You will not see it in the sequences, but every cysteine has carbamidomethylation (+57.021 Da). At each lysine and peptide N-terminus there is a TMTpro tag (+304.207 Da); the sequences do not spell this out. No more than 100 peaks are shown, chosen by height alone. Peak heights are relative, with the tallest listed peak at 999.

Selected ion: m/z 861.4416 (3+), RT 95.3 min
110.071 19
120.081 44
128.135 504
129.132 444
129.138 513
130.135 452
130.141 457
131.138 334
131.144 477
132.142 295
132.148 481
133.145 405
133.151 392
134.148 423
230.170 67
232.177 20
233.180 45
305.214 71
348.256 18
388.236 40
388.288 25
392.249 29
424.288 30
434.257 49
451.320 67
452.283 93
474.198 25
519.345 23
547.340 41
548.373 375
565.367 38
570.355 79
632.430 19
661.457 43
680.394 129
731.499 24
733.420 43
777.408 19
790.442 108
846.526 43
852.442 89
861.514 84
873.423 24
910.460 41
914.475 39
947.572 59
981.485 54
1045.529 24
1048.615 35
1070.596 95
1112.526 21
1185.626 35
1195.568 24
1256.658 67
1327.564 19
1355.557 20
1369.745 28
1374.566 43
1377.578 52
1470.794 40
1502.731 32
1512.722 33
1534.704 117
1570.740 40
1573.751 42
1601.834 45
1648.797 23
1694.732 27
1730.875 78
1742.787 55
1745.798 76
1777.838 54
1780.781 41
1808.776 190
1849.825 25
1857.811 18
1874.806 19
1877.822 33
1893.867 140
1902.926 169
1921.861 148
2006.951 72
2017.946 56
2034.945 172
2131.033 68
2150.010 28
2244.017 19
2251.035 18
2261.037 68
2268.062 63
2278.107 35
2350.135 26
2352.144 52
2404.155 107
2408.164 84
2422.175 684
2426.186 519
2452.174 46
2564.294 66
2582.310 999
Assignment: FLDGDEMTLADCNLLPK and a sodium ion in place of a proton (+21.982 Da), position not fixed by the fragments [90%]
Source protein: Chloride intracellular channel protein 4 (Clic4, Q9Z0W7) | Location: 178-194 | Organism: Rattus norvegicus | Measured neutral mass: 2581.303 Da
Explained peaks: 120.081 -> F immonium | 128.135 -> reporter ion | 129.132 -> reporter ion | 129.138 -> reporter ion | 130.135 -> reporter ion | 130.141 -> reporter ion | 131.138 -> reporter ion | 131.144 -> reporter ion | 132.142 -> reporter ion | 132.148 -> reporter ion | 133.145 -> reporter ion | 133.151 -> reporter ion | 134.148 -> reporter ion | 305.214 -> intact tag | 424.288 -> a1+ | 451.320 -> y1+ | 452.283 -> b1+ | 548.373 -> y2+ | 565.367 -> b2+ | 661.457 -> y3+ | 680.394 -> b3+ | 852.442 -> b5+ | 981.485 -> b6+ | 1048.615 -> y6+ | 1112.526 -> b7+ | 1185.626 -> y7+ | 1195.568 -> b8-H2O+ | 1256.658 -> y8+ | 1369.745 -> y9+ | 1470.794 -> y10+ | 1534.704 -> b11+ | 1601.834 -> y11+ | 1694.732 -> b12+ | 1730.875 -> y12+ | 1780.781 -> a13+ | 1808.776 -> b13+ | 1893.867 -> a14+ | 1902.926 -> y14+ | 1921.861 -> b14+ | 2006.951 -> a15+ | 2017.946 -> y15+ | 2034.945 -> b15+ | 2131.033 -> y16+ | 2582.310 -> precursor+

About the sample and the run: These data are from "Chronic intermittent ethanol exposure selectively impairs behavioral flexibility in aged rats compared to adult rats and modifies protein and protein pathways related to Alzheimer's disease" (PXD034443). The sample is from Rattus norvegicus. Experimental condition: material: hippocampus; time: aged (70 weeks old at start); tmt mix: ethanol gavage and water gavage rats; fraction: 1. Digest: trypsin. The instrument in this experiment was Q Exactive HF.